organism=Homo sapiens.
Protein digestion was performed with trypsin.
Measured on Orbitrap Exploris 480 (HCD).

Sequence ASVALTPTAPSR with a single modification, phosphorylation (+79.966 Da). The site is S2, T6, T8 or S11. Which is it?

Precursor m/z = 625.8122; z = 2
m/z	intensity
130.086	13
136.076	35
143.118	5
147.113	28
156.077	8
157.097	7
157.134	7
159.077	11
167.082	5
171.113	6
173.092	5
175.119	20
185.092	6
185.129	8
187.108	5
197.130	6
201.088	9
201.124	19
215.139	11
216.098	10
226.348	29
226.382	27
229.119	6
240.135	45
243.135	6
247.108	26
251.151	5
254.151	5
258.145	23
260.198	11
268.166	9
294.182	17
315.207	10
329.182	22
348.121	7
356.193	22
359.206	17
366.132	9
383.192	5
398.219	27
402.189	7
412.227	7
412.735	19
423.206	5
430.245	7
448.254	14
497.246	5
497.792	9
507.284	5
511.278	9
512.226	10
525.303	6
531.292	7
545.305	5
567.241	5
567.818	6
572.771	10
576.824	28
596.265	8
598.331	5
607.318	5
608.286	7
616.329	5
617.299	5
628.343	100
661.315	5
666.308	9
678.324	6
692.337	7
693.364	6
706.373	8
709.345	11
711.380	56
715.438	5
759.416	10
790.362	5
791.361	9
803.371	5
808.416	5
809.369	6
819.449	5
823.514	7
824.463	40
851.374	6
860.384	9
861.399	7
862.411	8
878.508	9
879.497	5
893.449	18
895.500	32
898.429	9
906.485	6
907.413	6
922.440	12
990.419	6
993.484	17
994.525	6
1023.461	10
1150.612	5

The residue carrying it is T6: ASVALT(ph)PTAPSR. Take y5 at 531.292 and y6 at 628.343: this evidence fits T6 and not T8. Take b3 at 258.145, b4 at 329.182 and y9 at 993.484: this evidence fits T6 and not S2. T6 accounts for y3 at 359.206, y5 at 531.292 and y6 at 628.343, which S11 cannot do.

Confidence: 99%
Fragment ions:
* 628.343 = y6
* 711.380 = y7-H3PO4
* 240.135 = b3-H2O
* 824.463 = y8-H3PO4
* 895.500 = y9-H3PO4
* 576.824 = precursor-H3PO4^2
* 258.145 = b3
* 329.182 = b4
* 356.193 = y7-H3PO4^2
* 175.119 = y1
* 412.735 = y8-H3PO4^2
* 359.206 = y3
* 993.484 = y9
* 448.254 = y9-H3PO4^2
* 922.440 = y8
* 159.077 = b2
* 497.792 = y10-H3PO4^2
* 185.129 = AL internal
* 531.292 = y5
* 430.245 = y4
* 157.097 = PS-CO internal
* 157.134 = AL-CO internal
* 412.227 = y4-H2O
* 171.113 = VA internal
* 525.303 = b6-H3PO4
* 809.369 = y7
* 185.092 = PS internal
* 173.092 = TA internal
* 167.082 = PS-H2O internal
* 143.118 = VA-CO internal
* 497.246 = y9^2
* 803.371 = b8-H2O
* 617.299 = precursor-NH3^2
* 187.108 = SV internal